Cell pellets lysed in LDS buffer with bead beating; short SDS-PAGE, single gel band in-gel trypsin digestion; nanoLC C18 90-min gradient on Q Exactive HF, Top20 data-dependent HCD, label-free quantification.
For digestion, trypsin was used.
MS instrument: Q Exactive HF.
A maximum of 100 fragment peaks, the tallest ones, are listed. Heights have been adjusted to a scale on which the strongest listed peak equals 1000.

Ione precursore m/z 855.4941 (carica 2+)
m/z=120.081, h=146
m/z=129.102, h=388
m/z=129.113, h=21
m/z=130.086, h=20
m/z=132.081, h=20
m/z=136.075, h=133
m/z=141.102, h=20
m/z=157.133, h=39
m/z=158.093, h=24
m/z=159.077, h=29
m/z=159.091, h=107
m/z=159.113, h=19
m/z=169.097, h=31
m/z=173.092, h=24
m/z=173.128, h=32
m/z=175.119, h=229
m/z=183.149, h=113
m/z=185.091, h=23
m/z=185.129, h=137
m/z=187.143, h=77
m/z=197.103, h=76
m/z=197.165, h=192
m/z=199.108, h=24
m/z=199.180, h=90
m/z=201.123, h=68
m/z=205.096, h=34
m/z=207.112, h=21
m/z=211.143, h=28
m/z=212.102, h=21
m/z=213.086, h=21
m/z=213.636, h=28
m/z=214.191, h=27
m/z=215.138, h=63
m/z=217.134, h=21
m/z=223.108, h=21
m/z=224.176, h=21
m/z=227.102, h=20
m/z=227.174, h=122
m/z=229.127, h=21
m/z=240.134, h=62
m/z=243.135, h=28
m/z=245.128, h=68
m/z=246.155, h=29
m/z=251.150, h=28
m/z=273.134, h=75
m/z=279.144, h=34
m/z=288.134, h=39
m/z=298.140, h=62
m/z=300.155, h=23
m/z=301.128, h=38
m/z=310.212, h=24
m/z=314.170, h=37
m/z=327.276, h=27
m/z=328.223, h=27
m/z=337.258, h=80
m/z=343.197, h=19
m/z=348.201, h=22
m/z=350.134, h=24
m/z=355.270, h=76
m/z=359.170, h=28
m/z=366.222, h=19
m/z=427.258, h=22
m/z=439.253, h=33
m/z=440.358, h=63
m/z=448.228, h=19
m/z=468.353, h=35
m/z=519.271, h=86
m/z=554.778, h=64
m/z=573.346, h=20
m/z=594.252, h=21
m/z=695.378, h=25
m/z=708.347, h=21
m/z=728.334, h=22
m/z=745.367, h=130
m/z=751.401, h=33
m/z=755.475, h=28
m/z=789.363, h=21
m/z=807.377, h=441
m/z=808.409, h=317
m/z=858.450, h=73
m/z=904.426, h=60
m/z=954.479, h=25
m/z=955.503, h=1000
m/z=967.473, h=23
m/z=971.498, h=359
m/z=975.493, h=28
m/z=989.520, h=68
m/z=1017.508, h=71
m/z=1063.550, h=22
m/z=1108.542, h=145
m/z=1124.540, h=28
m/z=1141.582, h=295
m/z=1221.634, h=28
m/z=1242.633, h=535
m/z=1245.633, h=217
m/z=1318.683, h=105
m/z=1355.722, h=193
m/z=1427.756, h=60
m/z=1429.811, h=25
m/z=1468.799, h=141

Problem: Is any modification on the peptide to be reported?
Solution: No, nothing to report.

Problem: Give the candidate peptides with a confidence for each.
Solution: KILITWPLPEAAMAR (prob. 0.99)

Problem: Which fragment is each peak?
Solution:
955.503,y9
1242.633,y11
1141.582,y10
175.119,y1
1355.722,y12
1468.799,y13
745.367,y7
159.091,immonium W
519.271,y5
337.258,b3-H2O
355.270,b3
858.450,y8
440.358,a4
298.140,int. PEA
468.353,b4
246.155,y2
755.475,b6
214.191,a2
328.223,int. LIT
327.276,a3
158.093,y1-NH3
310.212,int. LIT-H2O
728.334,y7-NH3
229.127,y2-NH3
129.113,immonium R
224.176,b2-H2O

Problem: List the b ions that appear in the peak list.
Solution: b3, b4 and b6.

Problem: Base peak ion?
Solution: Ion: y9. m/z: 955.503. Corresponds to the last 9 residues (PLPEAAMAR), charge 1+.